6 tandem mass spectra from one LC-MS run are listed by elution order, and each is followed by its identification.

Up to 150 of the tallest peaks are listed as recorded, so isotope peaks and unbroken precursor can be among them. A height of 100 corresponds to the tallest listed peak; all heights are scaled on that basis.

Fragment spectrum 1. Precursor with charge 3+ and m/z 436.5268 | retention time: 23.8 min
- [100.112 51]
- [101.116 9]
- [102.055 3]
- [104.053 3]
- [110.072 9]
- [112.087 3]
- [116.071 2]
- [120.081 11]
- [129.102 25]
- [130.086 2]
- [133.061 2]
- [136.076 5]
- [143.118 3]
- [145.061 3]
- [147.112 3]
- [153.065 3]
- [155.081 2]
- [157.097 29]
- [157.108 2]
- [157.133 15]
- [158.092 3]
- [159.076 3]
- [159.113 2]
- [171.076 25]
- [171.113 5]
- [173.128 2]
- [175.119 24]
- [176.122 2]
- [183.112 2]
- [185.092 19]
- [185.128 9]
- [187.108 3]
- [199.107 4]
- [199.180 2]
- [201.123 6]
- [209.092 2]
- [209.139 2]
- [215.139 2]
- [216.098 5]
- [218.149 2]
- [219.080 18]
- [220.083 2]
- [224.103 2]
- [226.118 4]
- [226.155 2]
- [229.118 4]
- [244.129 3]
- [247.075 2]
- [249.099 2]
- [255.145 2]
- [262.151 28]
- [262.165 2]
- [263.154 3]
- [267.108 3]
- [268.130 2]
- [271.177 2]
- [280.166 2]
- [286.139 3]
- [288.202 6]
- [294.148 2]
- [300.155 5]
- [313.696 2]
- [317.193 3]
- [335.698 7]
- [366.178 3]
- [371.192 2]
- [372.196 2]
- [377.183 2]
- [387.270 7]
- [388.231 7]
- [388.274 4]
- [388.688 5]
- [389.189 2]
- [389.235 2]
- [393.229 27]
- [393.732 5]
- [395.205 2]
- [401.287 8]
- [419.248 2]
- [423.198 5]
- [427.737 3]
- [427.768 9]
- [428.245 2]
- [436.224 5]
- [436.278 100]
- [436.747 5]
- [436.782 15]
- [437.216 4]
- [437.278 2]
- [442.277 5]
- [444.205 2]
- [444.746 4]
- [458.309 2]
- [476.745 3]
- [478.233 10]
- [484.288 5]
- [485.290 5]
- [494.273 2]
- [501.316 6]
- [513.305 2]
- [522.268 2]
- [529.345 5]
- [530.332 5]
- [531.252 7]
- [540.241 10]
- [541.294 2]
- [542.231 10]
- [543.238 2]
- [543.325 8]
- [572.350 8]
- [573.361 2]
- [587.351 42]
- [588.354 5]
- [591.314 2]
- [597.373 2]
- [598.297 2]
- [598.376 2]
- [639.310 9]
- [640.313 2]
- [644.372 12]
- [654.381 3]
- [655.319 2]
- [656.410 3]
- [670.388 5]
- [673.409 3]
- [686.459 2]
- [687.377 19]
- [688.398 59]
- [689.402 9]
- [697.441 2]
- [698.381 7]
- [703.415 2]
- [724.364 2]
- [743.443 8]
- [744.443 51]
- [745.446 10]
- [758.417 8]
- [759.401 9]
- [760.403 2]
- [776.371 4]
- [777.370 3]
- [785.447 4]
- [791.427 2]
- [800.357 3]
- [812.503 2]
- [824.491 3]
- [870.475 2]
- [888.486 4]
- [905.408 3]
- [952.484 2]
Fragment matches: 175.119: y1; 262.151: y2; 540.241: y4; 639.310: y5; 776.371: y6; 388.688: y6^2; 905.408: y7; 531.252: y9^2; 247.075: b2; 157.108: y1-H2O; 158.092: y1-NH3; 444.205: y7-H2O^2; 219.080: a2; 102.055: imm E; 104.053: imm M; 110.072: imm H; 112.087: imm R-NH3; 136.076: imm Y; 176.122: y1 iso1; 220.083: a2 iso1; 263.154: y2 iso1; 389.189: y6^2 iso1; 640.313: y5 iso1; 777.370: y6 iso1
Top hit: DMGVEHVYDSR (confidence 0.99)
Modified residues: none
Formula: C54H82N16O20S
Calculated mass: 1306.5612 Da
Further peaks fit a co-eluting peptide: SPTGELLR (2+, m/z 436.74): 185.092: b2; 286.139: b3; 288.202: y2; 401.287: y3; 530.332: y4; 587.351: y5; 688.398: y6; 785.447: y7

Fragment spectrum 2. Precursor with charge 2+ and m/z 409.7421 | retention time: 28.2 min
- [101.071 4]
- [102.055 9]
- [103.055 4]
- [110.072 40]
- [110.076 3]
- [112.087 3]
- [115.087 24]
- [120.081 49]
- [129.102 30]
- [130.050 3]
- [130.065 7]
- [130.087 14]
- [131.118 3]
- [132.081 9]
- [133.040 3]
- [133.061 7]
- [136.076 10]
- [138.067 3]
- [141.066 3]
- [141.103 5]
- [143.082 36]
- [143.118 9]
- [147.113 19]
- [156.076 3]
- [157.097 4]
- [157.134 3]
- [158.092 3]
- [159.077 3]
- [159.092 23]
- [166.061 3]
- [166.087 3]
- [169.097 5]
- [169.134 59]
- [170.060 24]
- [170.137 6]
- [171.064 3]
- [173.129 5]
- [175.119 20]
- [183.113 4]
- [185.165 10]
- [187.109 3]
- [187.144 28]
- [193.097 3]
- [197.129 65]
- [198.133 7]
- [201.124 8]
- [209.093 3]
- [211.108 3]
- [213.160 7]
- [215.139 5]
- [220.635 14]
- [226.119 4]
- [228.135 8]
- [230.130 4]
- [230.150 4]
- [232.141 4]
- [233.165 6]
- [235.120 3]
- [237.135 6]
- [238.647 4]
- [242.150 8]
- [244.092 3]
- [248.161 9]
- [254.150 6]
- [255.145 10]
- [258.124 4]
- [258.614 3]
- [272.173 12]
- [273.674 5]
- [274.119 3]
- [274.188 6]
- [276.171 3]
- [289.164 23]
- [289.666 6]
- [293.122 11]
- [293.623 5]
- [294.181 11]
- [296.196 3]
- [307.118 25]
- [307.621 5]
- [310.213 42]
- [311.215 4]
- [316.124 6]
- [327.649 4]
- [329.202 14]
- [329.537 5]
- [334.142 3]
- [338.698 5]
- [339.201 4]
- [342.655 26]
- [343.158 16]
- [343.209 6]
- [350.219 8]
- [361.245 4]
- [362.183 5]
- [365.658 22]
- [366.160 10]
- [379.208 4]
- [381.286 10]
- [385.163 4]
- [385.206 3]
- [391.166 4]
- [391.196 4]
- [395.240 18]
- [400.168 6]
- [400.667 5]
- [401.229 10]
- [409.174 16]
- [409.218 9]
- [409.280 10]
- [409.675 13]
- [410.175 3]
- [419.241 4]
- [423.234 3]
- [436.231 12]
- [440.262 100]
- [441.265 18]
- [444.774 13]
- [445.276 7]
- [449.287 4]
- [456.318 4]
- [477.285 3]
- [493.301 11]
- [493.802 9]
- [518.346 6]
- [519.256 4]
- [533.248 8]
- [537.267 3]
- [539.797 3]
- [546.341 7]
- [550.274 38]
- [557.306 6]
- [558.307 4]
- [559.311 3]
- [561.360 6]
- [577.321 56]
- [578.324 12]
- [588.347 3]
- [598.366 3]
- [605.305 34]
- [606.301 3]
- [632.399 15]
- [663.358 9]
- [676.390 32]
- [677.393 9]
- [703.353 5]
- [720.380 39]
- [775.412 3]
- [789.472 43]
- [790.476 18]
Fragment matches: 147.113: y1; 248.161: y2; 361.245: y3; 561.360: y5; 632.399: y6; 258.124: b2; 129.102: y1-H2O; 130.087: y1-NH3; 230.150: y2-H2O; 230.130: a2; 401.229: p-NH3^2; 159.092: imm W
Top hit: WATVITK (confidence 0.90)
Modified residues: none
Formula: C39H63N9O10
Calculated mass: 817.4698 Da
Source protein: Uncharacterized protein Rv2574 (Rv2574, P9WL87)
Location: 45-51
Further peaks fit a co-eluting peptide: AAVPVLVHPAPR (3+, m/z 409.58): 143.082: b2; 175.119: y1; 242.150: b3; 272.173: y2; 339.201: b4; 343.209: y3; 440.262: y4; 577.321: y5; 676.390: y6; 789.472: y7

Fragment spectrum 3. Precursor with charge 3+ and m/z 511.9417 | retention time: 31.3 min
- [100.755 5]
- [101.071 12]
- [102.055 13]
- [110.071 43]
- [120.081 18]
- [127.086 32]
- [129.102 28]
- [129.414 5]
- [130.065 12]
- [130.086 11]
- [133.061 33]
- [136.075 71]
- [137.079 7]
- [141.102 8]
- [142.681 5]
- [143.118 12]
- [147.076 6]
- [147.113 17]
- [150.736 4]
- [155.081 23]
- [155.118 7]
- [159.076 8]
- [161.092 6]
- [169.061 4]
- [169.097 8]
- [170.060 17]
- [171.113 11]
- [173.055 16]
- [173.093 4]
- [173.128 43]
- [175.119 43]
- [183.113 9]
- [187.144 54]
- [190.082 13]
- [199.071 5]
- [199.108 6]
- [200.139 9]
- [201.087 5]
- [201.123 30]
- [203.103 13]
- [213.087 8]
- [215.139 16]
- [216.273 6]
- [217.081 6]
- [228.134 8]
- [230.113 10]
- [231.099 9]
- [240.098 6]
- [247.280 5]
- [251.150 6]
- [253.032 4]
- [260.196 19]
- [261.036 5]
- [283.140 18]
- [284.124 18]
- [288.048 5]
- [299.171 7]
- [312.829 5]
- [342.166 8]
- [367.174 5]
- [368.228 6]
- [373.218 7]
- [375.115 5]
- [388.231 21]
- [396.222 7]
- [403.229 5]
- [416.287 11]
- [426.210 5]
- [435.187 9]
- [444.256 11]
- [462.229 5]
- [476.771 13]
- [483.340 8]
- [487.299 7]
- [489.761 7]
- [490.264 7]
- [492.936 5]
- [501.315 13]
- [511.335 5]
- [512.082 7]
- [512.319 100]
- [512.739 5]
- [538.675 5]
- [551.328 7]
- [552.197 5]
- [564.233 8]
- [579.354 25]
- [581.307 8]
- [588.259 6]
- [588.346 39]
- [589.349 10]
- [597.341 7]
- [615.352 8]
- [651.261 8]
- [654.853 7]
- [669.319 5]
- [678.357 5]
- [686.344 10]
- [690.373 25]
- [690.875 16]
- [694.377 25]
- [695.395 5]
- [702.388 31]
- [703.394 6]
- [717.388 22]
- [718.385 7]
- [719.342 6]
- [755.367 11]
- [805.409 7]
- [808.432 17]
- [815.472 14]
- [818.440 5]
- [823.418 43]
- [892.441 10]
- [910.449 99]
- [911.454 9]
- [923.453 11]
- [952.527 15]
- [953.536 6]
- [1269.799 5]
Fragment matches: 175.119: y1; 487.299: y4; 615.352: y5; 702.388: y6; 815.472: y7; 952.527: y8; 476.771: y8^2; 597.341: y10^2; 654.853: y11^2; 690.373: y12^2; 492.936: y13^3; 155.081: b2; 719.342: b7; 127.086: a2; 284.124: internal PAD; 101.071: imm Q; 110.071: imm H; 690.875: y12^2 iso1; 703.394: y6 iso1; 953.536: y8 iso1
Top hit: GPADLQHLSQAQLR (confidence 0.99)
Modified residues: none
Formula: C65H108N22O21
Calculated mass: 1532.8059 Da
Source protein: 1-deoxy-D-xylulose-5-phosphate synthase (dxs, P9WNS3)
Location: 7-20
Further peaks fit a co-eluting peptide: LSEDYGVLK (2+, m/z 512.27): 147.113: y1; 201.123: b2; 260.196: y2; 416.287: y4; 694.377: y6; 823.418: y7; 910.449: y8

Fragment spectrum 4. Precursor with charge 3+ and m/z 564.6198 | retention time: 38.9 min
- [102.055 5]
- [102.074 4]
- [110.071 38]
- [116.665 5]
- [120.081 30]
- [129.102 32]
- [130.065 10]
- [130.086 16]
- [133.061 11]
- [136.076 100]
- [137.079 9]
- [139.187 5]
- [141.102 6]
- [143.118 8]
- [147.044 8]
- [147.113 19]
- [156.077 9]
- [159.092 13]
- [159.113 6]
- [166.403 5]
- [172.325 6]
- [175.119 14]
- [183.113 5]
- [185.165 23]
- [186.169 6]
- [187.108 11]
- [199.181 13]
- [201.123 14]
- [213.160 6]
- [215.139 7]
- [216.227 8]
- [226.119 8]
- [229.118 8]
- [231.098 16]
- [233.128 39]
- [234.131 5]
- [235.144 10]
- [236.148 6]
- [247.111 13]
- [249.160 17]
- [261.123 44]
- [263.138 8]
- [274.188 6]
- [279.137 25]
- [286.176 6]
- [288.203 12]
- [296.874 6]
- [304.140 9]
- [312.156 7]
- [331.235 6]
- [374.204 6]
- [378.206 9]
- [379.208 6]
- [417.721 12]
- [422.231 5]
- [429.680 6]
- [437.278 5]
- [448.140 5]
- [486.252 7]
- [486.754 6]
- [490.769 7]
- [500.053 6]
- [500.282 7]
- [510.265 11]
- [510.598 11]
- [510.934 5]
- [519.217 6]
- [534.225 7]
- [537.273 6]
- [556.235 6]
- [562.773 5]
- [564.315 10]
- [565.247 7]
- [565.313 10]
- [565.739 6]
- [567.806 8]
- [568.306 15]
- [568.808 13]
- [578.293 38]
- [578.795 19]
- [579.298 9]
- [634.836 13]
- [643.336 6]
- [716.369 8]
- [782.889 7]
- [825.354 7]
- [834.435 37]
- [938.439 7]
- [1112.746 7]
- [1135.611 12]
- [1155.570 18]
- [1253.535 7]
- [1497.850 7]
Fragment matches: 147.113: y1; 331.235: y3; 834.435: y7; 417.721: y7^2; 486.252: y8^2; 1155.570: y10; 578.293: y10^2; 634.836: y11^2; 716.369: y12^2; 510.265: y13^3; 261.123: b2; 537.273: b4; 129.102: y1-H2O; 130.086: y1-NH3; 201.123: y2-NH3; 233.128: a2; 226.119: internal PQ; 229.118: internal DL; 110.071: imm H; 136.076: imm Y; 137.079: imm Y iso1; 234.131: a2 iso1; 486.754: y8^2 iso1; 510.598: y13^3 iso1; 510.934: y13^3 iso2; 578.795: y10^2 iso1; 579.298: y10^2 iso2
Top hit: YPYLPSHPQYDLAK (confidence 0.99)
Modified residues: none
Formula: C81H114N18O22
Calculated mass: 1690.8355 Da
Source protein: O-succinylhomoserine sulfhydrylase (metZ, P9WGB5)
Location: 298-311

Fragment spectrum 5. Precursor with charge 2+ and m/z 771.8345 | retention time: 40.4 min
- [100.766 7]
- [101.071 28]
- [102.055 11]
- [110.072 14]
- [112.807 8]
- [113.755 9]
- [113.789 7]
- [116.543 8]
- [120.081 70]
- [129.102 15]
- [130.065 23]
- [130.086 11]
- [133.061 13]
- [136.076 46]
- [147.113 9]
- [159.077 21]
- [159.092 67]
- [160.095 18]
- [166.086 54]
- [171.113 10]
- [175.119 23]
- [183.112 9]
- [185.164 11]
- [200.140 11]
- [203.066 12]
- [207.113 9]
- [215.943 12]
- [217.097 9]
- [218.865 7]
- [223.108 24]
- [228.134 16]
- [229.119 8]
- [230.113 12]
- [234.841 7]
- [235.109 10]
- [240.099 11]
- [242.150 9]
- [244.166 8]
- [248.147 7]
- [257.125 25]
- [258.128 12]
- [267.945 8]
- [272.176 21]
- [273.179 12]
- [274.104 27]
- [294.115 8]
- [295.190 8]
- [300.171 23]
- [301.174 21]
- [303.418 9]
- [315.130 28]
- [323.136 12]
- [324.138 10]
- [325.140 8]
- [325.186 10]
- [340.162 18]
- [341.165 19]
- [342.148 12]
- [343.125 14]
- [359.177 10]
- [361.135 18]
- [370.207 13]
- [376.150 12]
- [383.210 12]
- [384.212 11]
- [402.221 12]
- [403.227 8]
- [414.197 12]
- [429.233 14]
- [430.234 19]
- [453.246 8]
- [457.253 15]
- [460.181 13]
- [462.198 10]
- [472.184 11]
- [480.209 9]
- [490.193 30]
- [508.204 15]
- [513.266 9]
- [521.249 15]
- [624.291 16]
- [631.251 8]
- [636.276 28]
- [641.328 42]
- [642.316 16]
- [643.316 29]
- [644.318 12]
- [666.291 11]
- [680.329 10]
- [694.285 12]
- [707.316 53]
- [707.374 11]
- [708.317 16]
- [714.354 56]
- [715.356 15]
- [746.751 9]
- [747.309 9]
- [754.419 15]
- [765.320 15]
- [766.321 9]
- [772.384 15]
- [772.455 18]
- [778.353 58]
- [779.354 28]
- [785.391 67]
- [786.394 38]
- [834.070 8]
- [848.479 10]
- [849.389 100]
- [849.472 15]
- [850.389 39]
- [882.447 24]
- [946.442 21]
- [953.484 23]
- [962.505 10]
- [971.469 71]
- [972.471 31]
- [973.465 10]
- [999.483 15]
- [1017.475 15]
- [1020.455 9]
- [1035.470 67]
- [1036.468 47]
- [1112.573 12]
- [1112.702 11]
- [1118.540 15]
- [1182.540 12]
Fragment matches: 175.119: y1; 521.249: y4; 636.276: y5; 707.316: y6; 778.353: y7; 849.389: y8; 1035.470: y9; 1182.540: y10; 159.077: b2; 274.104: b3; 361.135: b4; 508.204: b5; 694.285: b6; 765.320: b7; 457.253: y4-CH4SO; 643.316: y6-CH4SO; 714.354: y7-CH4SO; 785.391: y8-CH4SO; 971.469: y9-CH4SO; 1118.540: y10-CH4SO; 343.125: b4-H2O; 490.193: b5-H2O; 747.309: b7-H2O; 480.209: a5; 666.291: a6; 315.130: internal ADQ; 101.071: imm Q; 120.081: imm F; 159.092: imm W; 160.095: imm W iso1; 644.318: y6-CH4SO iso1; 708.317: y6 iso1; 715.356: y7-CH4SO iso1; 766.321: b7 iso1; 779.354: y7 iso1; 786.394: y8-CH4SO iso1; 850.389: y8 iso1; 972.471: y9-CH4SO iso1; 1036.468: y9 iso1
Top hit: TGDSFWAAADQM[Oxidation]AR (confidence 0.99)
Modified residues: oxidation on M12
Formula: C65H95N19O23S
Calculated mass: 1541.6569 Da
Source protein: Pyruvate dehydrogenase E1 component (aceE, P9WIS9)
Location: 641-654

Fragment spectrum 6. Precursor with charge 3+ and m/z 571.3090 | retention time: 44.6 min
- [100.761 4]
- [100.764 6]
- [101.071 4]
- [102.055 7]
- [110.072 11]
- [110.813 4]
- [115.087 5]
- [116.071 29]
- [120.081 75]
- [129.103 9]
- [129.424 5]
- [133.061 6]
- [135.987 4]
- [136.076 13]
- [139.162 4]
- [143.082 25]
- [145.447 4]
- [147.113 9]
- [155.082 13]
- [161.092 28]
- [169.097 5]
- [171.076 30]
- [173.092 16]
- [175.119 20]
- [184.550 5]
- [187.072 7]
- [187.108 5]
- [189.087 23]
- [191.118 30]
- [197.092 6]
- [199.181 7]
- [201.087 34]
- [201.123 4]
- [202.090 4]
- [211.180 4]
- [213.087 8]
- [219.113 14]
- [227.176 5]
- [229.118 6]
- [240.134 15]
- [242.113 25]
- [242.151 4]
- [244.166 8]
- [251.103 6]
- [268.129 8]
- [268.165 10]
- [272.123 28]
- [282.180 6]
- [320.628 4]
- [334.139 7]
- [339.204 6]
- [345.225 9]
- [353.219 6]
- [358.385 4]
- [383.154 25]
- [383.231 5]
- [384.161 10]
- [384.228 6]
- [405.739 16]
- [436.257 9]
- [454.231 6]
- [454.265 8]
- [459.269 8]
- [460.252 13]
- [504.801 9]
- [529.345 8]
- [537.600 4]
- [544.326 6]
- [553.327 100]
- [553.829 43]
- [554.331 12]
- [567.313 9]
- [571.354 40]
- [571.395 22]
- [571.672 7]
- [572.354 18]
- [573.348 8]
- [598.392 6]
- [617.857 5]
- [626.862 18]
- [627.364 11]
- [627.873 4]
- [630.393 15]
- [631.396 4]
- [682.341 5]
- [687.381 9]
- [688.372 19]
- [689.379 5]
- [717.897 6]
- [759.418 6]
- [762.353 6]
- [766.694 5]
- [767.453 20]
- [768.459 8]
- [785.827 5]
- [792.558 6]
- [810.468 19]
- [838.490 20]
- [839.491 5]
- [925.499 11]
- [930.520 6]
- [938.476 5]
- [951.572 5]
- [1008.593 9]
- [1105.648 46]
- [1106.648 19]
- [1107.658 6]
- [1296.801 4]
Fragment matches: 175.119: y1; 529.345: y5; 630.393: y6; 767.453: y7; 384.228: y7^2; 838.490: y8; 951.572: y9; 1008.593: y10; 504.801: y10^2; 1105.648: y11; 553.327: y11^2; 626.862: y12^2; 189.087: b2; 544.326: y11-H2O^2; 617.857: y12-H2O^2; 717.897: y14-H2O^2; 171.076: b2-H2O; 242.113: b3-H2O; 161.092: a2; 115.087: internal AA-CO; 143.082: internal AA; 155.082: internal PG; 173.092: internal TA; 201.087: internal AE; 242.151: internal GLA; 268.165: internal PGL; 272.123: internal AEA; 339.204: internal PGLA; 102.055: imm E; 110.072: imm H; 120.081: imm F; 202.090: internal AE iso1; 553.829: y11^2 iso1; 554.331: y11^2 iso2; 627.364: y12^2 iso1; 631.396: y6 iso1; 768.459: y7 iso1; 839.491: y8 iso1; 1106.648: y11 iso1; 1107.658: y11 iso2
Top hit: STAEAFPGLAHTAALVR (confidence 0.99)
Modified residues: none
Formula: C76H122N22O23
Calculated mass: 1710.9053 Da
Source protein: Conserved protein (Rv3205c, O05861)
Location: 273-289
Further peaks fit a co-eluting peptide: FADPDLQLPK (2+, m/z 572.31): 147.113: y1; 219.113: b2; 244.166: y2; 334.139: b3; 598.392: y5; 810.468: y7; 925.499: y8

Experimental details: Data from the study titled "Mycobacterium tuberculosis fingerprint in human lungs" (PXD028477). Organisms in this study: Homo sapiens and Mycobacterium tuberculosis H37Rv. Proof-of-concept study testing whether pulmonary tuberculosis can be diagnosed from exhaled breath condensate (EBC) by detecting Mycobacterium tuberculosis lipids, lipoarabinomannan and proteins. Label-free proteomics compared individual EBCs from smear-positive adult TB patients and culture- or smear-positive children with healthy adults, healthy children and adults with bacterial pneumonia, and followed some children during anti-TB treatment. Experimental condition: material: exhaled breath condensate; extract: total protein, trypsin digest. Protease used: trypsin. The measurements were made on Q Exactive HF-X.